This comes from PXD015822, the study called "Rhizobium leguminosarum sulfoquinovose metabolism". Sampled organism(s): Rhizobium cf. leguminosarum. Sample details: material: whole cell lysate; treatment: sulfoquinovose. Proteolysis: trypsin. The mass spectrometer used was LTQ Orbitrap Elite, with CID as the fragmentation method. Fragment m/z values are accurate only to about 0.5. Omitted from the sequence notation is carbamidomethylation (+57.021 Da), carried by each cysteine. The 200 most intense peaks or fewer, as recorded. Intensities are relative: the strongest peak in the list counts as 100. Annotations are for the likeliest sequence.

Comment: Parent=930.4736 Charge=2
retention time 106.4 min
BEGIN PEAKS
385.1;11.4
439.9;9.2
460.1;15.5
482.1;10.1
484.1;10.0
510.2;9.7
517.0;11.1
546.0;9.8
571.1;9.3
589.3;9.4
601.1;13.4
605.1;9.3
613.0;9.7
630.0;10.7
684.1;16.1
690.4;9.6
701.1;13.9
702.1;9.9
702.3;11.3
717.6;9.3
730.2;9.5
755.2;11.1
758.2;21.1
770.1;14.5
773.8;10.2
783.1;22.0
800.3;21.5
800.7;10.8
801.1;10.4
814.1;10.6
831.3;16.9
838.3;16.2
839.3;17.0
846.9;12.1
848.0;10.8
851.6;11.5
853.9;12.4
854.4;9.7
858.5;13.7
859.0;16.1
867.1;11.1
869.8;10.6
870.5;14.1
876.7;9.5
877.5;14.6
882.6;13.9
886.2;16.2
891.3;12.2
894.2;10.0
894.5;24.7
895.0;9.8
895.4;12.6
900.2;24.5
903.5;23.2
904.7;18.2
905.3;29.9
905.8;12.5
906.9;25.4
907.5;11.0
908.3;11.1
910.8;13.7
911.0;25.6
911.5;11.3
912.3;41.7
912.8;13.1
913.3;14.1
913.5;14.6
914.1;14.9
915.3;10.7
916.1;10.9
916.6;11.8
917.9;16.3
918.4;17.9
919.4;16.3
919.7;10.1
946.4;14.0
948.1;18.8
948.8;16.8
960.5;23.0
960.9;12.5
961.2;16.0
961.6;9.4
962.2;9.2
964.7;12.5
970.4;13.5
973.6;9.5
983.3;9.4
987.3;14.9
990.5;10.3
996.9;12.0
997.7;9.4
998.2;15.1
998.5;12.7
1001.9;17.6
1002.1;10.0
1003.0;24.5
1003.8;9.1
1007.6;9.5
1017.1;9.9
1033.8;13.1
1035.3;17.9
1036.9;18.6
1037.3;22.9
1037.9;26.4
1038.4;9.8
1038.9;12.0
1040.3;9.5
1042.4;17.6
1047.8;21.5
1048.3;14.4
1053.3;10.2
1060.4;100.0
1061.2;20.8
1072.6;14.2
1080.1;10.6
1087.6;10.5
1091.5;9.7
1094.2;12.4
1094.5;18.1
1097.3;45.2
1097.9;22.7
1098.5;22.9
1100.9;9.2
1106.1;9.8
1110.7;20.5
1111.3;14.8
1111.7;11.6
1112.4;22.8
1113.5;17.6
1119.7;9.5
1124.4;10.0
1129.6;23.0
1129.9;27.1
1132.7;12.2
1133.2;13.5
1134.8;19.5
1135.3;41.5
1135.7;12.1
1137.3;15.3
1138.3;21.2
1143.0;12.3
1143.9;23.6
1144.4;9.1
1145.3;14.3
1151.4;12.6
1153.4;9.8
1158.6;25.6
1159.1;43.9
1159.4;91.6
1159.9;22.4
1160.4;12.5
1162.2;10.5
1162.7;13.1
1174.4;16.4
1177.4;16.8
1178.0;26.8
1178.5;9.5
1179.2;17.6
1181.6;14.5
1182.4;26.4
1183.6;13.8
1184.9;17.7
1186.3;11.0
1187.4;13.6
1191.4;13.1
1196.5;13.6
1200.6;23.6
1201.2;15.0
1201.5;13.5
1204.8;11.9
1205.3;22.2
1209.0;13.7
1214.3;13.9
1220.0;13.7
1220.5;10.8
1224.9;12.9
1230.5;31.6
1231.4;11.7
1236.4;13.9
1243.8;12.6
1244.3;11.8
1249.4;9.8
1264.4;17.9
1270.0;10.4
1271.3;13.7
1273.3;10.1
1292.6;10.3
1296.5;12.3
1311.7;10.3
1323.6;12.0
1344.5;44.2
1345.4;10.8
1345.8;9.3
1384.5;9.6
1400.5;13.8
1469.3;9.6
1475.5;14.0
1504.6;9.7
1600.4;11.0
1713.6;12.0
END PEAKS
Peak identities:
m/z 460.1: y4
m/z 589.3: y5 +E
m/z 702.3: y6 +I
m/z 831.3: y7 +E
m/z 946.4: y8 +D
m/z 1060.4: y9 +N
m/z 1159.4: y10 +V
m/z 1230.5: y11 +A
m/z 1344.5: y12 +N
m/z 385.1: b4
m/z 701.1: b7 +MNA
m/z 800.3: b8 +V
m/z 1400.5: b13
m/z 1713.6: b16 +SLI
m/z 684.1: b7-NH3
m/z 1061.2: y9 isotope
m/z 1231.4: y11 isotope
m/z 1345.4: y12 isotope
Best match: ALEAMNAVNDEIESLIK
Confidence in the match: 99%
Modifications: none; Formula: C79H134N20O29S; Monoisotopic mass: 1858.9346 Da; Intensity explained: 15%; Cleavages seen: 11 of 16; Precursor neutral mass: 1858.933 Da; Order not shown by the fragments: A1-A4, S14-I16